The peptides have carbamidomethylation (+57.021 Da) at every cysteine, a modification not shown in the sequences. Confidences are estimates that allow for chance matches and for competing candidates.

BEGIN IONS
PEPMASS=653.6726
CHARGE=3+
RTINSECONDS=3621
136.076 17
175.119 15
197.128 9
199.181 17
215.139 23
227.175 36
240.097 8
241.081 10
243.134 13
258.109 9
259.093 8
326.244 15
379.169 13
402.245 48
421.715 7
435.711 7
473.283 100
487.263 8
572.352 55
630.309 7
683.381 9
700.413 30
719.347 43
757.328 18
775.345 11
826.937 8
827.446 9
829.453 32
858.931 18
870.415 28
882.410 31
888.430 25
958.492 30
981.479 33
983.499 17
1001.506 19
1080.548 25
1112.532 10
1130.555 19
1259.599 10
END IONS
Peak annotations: 175.119 y1+, 199.181 int LL-CO, 215.139 a2+, 227.175 int LL, 240.097 int EQ-H2O, 241.081 int EE-H2O, 243.134 b2+, 258.109 int EQ, 259.093 int EE, 379.169 b7-H2O++, 402.245 y4+, 435.711 b8-H2O++, 473.283 y5+, 572.352 y6+, 630.309 b11++, 683.381 y7-NH3+, 700.413 y7+, 757.328 b7-H2O+, 775.345 b7+, 826.937 y16-CH4SO++, 827.446 y16-CH4SO++ iso1, 829.453 y8+, 858.931 y16++, 870.415 b8-H2O+, 888.430 b8+, 958.492 y9+, 983.499 b9-H2O+, 1001.506 b9+, 1112.532 b10-H2O+, 1130.555 b10+, 1259.599 b11+
Possible peptides:
1. ELGGRM(+15.99)DLLEEQVAGAVR 99%
Mods: oxidation on M6; Chemical formula: C81H139N25O29S; Matched intensity: 78%; Backbone bonds with an ion: 10 of 17; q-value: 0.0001; Organism: Mus musculus; Residues whose order the peaks leave open: E1-L2, G3-D7, G15-V17

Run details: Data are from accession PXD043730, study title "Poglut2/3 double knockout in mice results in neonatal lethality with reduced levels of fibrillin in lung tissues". Sample origin: Mus musculus. Digestion of the proteins employed trypsin. Acquisition details: instrument Q Exactive, fragmentation HCD.